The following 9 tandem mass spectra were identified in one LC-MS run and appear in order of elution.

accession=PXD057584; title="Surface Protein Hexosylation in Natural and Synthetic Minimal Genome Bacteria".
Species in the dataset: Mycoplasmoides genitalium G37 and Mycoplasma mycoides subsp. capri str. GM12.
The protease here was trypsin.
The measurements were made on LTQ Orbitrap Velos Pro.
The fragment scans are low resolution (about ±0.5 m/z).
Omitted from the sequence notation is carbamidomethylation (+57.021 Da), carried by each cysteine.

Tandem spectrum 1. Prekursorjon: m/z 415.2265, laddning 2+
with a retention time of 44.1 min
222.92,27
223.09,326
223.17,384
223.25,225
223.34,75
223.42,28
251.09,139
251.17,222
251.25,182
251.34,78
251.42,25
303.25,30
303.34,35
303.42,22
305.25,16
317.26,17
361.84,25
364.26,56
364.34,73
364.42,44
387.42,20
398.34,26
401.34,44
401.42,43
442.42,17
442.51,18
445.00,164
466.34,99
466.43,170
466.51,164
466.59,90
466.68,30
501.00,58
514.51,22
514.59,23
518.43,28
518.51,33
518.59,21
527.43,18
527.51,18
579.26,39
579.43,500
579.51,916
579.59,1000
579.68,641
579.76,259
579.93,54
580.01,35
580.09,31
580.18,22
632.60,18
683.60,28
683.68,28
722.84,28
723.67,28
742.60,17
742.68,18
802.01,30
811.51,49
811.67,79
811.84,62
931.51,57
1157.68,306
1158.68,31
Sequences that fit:
1. SYIYGVK [90%]
Theoretical neutral mass: 828.4382 Da; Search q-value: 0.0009
Peak labels:
  303.34 y3
  466.43 y4
  579.59 y5
  251.17 b2
  364.34 b3
  527.43 b4
  683.60 b6
  223.17 a2

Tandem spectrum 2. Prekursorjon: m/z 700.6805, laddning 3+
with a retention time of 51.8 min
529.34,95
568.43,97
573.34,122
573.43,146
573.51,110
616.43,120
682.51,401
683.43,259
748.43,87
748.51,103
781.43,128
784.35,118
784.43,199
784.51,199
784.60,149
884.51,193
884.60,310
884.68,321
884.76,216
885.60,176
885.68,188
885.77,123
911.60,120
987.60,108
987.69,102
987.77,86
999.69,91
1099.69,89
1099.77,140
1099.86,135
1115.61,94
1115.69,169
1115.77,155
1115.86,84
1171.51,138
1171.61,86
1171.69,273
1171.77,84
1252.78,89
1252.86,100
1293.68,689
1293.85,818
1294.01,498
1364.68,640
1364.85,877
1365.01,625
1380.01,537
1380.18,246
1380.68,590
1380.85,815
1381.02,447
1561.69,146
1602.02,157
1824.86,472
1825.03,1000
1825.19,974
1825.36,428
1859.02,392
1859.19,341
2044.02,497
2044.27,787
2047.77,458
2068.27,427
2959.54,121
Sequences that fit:
1. LQEQHPDVEIYAASKDEK [90%]
Theoretical neutral mass: 2099.0171 Da; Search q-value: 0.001
Peak labels:
  748.51 y7
  911.60 y8
  1252.86 y11
  1602.02 y14
  1859.02 y16
  1825.03 b16
  568.43 y10-H2O^2+
  1171.69 b10-H2O

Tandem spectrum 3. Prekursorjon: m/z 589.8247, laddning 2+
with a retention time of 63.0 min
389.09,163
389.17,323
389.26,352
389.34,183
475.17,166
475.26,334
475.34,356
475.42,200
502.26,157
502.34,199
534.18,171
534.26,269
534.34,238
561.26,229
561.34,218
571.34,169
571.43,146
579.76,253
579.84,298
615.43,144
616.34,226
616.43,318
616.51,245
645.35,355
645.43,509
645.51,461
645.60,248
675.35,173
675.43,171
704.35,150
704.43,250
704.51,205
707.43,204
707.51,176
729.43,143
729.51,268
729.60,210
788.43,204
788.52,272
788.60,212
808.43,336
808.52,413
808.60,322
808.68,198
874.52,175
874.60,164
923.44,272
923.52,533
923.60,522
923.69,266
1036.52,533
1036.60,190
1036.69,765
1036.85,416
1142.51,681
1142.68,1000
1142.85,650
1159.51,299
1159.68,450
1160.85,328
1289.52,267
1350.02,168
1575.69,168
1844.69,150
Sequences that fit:
1. AAIDYGITNIK [90%]
Theoretical neutral mass: 1177.6343 Da; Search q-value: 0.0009
Peak labels:
  475.34 y4
  645.43 y6
  808.52 y7
  923.52 y8
  1036.69 y9
  534.26 b5
  704.43 b7
  571.34 y5-NH3

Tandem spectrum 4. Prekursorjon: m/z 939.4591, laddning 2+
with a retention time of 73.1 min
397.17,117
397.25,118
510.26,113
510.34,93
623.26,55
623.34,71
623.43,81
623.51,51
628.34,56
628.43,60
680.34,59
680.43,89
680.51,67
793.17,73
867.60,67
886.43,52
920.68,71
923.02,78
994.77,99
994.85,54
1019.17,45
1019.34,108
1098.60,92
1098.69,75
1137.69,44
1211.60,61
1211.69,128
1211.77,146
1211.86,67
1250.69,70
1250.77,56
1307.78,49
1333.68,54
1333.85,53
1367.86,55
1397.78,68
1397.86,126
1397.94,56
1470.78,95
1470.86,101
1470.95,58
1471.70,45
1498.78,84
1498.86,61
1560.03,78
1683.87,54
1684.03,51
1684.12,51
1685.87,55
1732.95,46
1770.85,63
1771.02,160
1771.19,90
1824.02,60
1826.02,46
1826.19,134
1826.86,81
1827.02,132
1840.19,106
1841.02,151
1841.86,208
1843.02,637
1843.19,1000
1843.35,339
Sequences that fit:
1. GHGQTSVLNNELGYFNK [90%]
Theoretical neutral mass: 1876.9068 Da; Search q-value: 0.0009
Peak labels:
  628.43 y5
  1098.60 y9
  1211.77 y10
  1397.86 y12
  1498.78 y13
  1683.87 y15
  1137.69 b11
  1250.69 b12
  1307.78 b13
  1470.86 b14

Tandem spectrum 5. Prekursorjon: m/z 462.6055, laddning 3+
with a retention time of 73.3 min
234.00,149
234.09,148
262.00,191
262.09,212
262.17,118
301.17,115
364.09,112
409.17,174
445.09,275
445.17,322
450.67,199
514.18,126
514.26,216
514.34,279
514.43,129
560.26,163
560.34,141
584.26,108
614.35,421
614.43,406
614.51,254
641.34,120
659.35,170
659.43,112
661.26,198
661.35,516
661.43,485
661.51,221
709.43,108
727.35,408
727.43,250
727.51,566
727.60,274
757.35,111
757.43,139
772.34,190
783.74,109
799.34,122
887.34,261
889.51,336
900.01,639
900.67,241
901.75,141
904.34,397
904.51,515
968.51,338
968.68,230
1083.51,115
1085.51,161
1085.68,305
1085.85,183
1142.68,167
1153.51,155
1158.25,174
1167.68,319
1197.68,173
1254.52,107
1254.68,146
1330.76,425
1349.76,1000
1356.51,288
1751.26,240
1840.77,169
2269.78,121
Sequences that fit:
1. IGNSSTVLTLVGPK [90%]
Theoretical neutral mass: 1384.7926 Da; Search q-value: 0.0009
Peak labels:
  301.17 y3
  614.35 y6
  727.51 y7
  364.09 y7^2+
  560.26 b6
  659.35 b7
  772.34 b8
  1085.68 b11
  1142.68 b12
  1197.68 y12-H2O
  641.34 b7-H2O
  968.51 b10-H2O

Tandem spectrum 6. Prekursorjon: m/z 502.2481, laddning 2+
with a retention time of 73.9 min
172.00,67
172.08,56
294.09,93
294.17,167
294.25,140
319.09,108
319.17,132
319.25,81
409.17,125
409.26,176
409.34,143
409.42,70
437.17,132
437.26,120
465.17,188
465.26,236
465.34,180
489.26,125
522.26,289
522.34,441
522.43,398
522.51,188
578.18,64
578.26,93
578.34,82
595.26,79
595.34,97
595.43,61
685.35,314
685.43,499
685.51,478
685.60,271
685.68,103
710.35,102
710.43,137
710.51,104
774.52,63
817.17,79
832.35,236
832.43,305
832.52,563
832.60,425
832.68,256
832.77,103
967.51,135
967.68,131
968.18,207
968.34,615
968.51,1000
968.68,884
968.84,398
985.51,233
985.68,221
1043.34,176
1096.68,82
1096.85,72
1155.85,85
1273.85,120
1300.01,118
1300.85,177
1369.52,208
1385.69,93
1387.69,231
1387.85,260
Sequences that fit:
1. GNFYLDFK [90%]
Theoretical neutral mass: 1002.4811 Da; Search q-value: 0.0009
Peak labels:
  294.17 y2
  409.26 y3
  522.34 y4
  685.43 y5
  832.52 y6
  172.00 b2
  319.17 b3
  595.34 b5
  710.43 b6
  465.26 b4-NH3
  578.26 b5-NH3

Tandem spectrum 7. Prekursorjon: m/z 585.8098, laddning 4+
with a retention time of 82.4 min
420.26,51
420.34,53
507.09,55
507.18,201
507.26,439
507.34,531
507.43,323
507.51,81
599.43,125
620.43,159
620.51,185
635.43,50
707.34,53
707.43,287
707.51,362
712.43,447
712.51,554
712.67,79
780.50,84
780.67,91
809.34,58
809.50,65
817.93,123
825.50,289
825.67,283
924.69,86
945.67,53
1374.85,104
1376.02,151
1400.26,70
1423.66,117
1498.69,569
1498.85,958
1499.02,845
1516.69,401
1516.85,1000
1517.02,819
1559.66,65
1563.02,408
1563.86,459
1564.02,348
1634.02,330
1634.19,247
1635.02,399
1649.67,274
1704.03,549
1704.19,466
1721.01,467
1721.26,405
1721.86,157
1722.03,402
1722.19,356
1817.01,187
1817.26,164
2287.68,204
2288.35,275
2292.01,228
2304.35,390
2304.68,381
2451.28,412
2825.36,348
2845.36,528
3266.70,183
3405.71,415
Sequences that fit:
1. KENLNLIVCHLGNGASISCIK [90%]
Theoretical neutral mass: 2339.2090 Da; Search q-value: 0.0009
Peak labels:
  420.34 y3
  507.34 y4
  620.51 y5
  707.51 y6
  599.43 b5
  712.51 b6
  825.50 b7
  924.69 b8
  1563.02 b14
  1634.02 b15
  1721.01 b16
  1374.85 b12-NH3
  809.34 b15-NH3^2+
  1817.01 b17-NH3
  1563.86 b14 13C

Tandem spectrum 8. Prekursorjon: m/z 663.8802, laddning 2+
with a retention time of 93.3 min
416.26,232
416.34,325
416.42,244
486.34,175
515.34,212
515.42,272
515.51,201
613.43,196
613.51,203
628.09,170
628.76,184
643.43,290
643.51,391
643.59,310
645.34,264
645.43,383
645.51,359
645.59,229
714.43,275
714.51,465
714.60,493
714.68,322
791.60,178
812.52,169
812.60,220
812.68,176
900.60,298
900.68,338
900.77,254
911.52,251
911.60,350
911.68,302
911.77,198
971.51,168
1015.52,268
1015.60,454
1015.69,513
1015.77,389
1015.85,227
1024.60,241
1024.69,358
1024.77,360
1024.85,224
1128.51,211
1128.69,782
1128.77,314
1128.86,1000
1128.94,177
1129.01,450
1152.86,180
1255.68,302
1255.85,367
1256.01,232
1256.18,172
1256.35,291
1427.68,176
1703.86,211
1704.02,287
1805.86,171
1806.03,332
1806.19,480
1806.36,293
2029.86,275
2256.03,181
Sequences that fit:
1. VVIDWAQVLQR [90%]
Theoretical neutral mass: 1325.7456 Da; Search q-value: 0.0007
Peak labels:
  416.34 y3
  515.42 y4
  643.51 y5
  714.60 y6
  900.68 y7
  1015.69 y8
  1128.86 y9
  613.51 b5
  812.60 b7
  911.60 b8
  1024.77 b9
  1152.86 b10

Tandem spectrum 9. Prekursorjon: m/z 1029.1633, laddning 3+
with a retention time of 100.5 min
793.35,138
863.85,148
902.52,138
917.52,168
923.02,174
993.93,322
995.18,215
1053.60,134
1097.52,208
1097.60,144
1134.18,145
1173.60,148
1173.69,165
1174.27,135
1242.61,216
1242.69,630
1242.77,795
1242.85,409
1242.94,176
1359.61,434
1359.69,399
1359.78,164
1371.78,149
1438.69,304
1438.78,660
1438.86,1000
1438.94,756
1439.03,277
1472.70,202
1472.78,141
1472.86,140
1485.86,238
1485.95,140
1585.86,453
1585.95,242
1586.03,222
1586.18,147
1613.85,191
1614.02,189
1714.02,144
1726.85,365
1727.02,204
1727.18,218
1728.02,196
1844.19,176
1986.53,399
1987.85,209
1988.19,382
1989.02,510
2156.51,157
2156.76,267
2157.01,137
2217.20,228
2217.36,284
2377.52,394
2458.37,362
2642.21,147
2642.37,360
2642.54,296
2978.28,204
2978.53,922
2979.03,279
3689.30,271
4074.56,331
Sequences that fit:
1. (pyro)-QKEEELELDFDIKNEPDIDEIDANLK [90%]
Theoretical neutral mass: 3084.4663 Da; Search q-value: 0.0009
Peak labels:
  917.52 y8
  1242.77 y11
  1371.78 y12
  1485.86 y13
  1613.85 y14
  1726.85 y15
  1989.02 y17
  995.18 y17^2+
  2217.36 y19
  1173.69 y20^2+
  1097.52 b9
  1359.69 b11
  1472.70 b12
  863.85 y22^3+ or y15^2+